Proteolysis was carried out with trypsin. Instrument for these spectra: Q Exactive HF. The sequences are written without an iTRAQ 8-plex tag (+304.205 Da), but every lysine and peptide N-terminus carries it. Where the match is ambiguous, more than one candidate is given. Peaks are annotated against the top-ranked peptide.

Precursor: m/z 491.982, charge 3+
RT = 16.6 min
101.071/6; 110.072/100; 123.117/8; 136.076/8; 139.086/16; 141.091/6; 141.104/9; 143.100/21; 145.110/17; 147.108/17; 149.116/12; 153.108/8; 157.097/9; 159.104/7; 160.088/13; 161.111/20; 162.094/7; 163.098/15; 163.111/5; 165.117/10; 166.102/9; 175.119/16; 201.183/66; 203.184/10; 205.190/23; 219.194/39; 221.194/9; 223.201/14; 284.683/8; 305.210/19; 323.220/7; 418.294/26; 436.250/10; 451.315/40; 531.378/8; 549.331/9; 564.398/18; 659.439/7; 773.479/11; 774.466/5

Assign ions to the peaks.
ion	m/z
imm. H	110.072
y1+	451.315
b1+	418.294
cleaved tag	305.210
y2+	564.398
b4+	773.479
b2+	531.378
b3+	659.439
imm. Q	101.071

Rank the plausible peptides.
LLQNHLK, probability 99%

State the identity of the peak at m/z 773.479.
The peak at m/z 773.479 is assigned to b4+, which represents the first 4 residues (LLQN), charge 1+.

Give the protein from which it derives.
Cytoplasmic linker associated protein 2 (A0A3Q1FL67), residues 1115 to 1121 (not unique: other genes encoding it, 4).

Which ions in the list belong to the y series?
y1 and y2.